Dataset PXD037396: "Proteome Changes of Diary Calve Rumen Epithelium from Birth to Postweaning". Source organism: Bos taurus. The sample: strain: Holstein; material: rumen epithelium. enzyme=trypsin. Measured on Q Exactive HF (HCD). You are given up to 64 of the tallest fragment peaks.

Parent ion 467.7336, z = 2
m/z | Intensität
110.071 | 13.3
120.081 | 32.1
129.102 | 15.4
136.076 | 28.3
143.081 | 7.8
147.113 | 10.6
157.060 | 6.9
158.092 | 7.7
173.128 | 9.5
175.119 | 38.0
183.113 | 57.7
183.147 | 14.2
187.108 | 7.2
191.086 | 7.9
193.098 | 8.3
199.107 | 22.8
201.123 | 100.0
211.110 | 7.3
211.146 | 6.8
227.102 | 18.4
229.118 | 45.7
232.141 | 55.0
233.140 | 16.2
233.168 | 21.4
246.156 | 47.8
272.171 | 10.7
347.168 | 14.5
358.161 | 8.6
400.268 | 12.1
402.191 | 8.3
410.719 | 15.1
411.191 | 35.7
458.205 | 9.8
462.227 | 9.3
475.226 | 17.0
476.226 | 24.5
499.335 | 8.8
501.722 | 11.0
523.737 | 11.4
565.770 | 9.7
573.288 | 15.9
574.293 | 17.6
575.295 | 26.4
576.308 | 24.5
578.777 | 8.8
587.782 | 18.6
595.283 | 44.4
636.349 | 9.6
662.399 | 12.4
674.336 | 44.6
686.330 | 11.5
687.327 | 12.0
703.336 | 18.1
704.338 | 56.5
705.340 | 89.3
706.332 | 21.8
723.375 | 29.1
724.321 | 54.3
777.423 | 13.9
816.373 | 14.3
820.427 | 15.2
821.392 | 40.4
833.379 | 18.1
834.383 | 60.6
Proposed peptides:
1. QTSEKEGR (prob. 55%)
Annotated peaks: y1-NH3 = 158.092, y1 = 175.119, y2 = 232.141, b5 = 574.293, b6 = 703.336, y6 = 705.340
Likely co-fragmented peptide: NQGYYDYVKPR, charge 3, m/z 468.23; its peaks: y2 = 272.171, y3 = 400.268, y4 = 499.335, y5 = 662.399, y6 = 777.423